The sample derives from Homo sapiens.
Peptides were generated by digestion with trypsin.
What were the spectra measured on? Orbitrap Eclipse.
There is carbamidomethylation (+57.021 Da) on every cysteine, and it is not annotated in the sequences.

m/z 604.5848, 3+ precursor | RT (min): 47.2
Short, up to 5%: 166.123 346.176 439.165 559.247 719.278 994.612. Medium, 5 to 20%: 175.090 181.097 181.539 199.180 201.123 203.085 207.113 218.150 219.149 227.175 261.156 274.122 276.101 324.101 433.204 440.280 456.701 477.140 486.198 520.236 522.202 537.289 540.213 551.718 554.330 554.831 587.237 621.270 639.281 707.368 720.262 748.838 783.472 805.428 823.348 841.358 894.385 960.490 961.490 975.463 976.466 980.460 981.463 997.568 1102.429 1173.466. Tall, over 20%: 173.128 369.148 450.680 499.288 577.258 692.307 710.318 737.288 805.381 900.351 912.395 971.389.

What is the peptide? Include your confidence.
SGMYTVAMAYCGSGN[+0.9840]NK
Confidence: 0.90
Next best: SGMYTVAMAYCGSGNN[+0.9840]K (0.10)

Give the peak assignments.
[(173.128, "int TV-CO"), (175.090, "int AM-CO"), (201.123, "int TV"), (203.085, "int AM"), (261.156, "y2"), (274.122, "int AMA"), (276.101, "b3"), (324.101, "int YC"), (369.148, "y7 2+"), (433.204, "y4"), (439.165, "b4"), (450.680, "y8 2+"), (486.198, "y9 2+"), (520.236, "y5"), (522.202, "b5-H2O"), (540.213, "b5"), (551.718, "y10 2+"), (559.247, "y6-H2O"), (577.258, "y6"), (587.237, "y11 2+"), (621.270, "b6-H2O"), (639.281, "b6"), (692.307, "b7-H2O"), (710.318, "b7"), (719.278, "y7-H2O"), (720.262, "y7-NH3"), (737.288, "y7"), (823.348, "b8-H2O"), (841.358, "b8"), (894.385, "b9-H2O"), (900.351, "y8"), (912.395, "b9"), (971.389, "y9"), (1102.429, "y10"), (1173.466, "y11")]

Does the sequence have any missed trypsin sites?
There are none.

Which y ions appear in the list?
y2, y4, y5, y6, y7, y8, y9, y10 and y11.

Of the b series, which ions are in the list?
b3, b4, b5, b6, b7, b8 and b9.

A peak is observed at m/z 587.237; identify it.
For m/z 587.237, the assignment is y11 2+: the last 11 residues (AMAYCGSGNNK), charge 2+.